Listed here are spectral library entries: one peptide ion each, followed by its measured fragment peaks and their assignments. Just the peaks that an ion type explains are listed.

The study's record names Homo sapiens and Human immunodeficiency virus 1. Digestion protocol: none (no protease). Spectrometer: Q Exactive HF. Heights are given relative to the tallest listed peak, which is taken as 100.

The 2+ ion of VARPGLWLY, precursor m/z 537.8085
86.096: 100% (imm L/I)
112.087: 2% (imm R-NH3)
136.076: 30% (imm Y)
143.118: 3% (a2)
155.082: 3% (int(PG))
159.092: 18% (imm W)
171.113: 3% (b2)
182.081: 51% (y1)
268.166: 5% (int(PGL))
272.176: 8% (int(LW-CO))
295.166: 23% (y2)
299.219: 1% (a3)
300.171: 6% (int(LW))
327.214: 16% (b3)
454.246: 5% (int(PGLW))
481.288: 2% (b5)
566.378: 7% (a6)
567.329: 3% (int(PGLWL))
594.372: 30% (b6)
748.404: 1% (y6)
752.457: 31% (a7)
780.452: 84% (b7)
865.541: 24% (a8)
893.536: 34% (b8)
904.504: 2% (y7)
Match confidence: very strong, 99%

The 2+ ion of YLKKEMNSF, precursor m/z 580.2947
84.045: 5% (imm E-H2O)
84.081: 34% (imm K-NH3)
86.097: 26% (imm L/I)
102.055: 3% (imm E)
104.053: 4% (imm M)
120.081: 24% (imm F)
136.076: 70% (imm Y)
166.086: 23% (y1)
235.108: 4% (y2-H2O)
242.186: 3% (int(LK))
246.090: 2% (int(MN))
249.160: 71% (a2)
253.118: 23% (y2)
257.197: 3% (int(KK))
277.155: 14% (b2)
349.151: 2% (y3-H2O)
350.135: 1% (y3-NH3)
367.162: 2% (y3)
386.240: 1% (int(KKE))
488.750: 2% (b8-H2O^2)
517.279: 2% (int(KKEM))
533.345: 2% (b4)
644.375: 2% (b5-H2O)
662.387: 6% (b5)
737.327: 1% (y6-H2O)
738.314: 2% (y6-NH3)
755.339: 15% (y6)
793.427: 8% (b6)
865.423: 3% (y7-H2O)
866.406: 10% (y7-NH3)
883.433: 53% (y7)
890.444: 8% (b7-NH3)
907.470: 10% (b7)
977.477: 10% (b8-NH3)
979.490: 1% (y8-NH3)
994.501: 13% (b8)
996.518: 18% (y8)
1159.581: 100% (prec)
Match confidence: very strong, 99%

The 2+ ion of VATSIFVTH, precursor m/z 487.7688
72.081: 100% (imm V)
74.060: 19% (imm T)
86.097: 51% (imm L/I)
110.072: 17% (imm H)
143.118: 31% (a2)
156.077: 22% (y1)
171.113: 34% (b2)
257.125: 18% (y2)
503.261: 25% (y4)
804.426: 11% (y7)
Match confidence: very strong, 99%